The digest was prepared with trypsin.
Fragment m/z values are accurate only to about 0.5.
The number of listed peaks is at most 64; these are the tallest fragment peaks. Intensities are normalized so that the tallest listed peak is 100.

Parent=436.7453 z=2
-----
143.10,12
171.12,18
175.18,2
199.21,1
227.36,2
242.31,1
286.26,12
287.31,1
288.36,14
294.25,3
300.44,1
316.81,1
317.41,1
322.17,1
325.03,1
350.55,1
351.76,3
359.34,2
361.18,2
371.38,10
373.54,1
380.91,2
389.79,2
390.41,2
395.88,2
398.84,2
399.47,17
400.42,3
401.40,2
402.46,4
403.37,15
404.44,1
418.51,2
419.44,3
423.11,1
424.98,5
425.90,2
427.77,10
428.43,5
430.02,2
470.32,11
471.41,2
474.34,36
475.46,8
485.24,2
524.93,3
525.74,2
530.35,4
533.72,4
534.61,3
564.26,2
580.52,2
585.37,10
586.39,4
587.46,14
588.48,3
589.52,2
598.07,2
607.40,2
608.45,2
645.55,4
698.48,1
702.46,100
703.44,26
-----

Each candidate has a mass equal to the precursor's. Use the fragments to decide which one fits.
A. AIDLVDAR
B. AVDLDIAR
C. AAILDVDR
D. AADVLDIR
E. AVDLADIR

Selected: E, AVDLADIR.

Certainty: 99%
Peak labels: y(6) (702.46), y(4) (474.34), y(6) isotope (703.44), b(2) (171.12), y(3) (403.37), y(5) (587.46), y(2) (288.36), b(3) (286.26), a(2) (143.10), b(5) (470.32), b(6) (585.37), p-H2O^2 (427.77), y(4) isotope (475.46), b(6) isotope (586.39), y(5) isotope (588.48), y(6)^2 (351.76), y(5)^2 (294.25), b(5) isotope (471.41), y(3) isotope (404.44)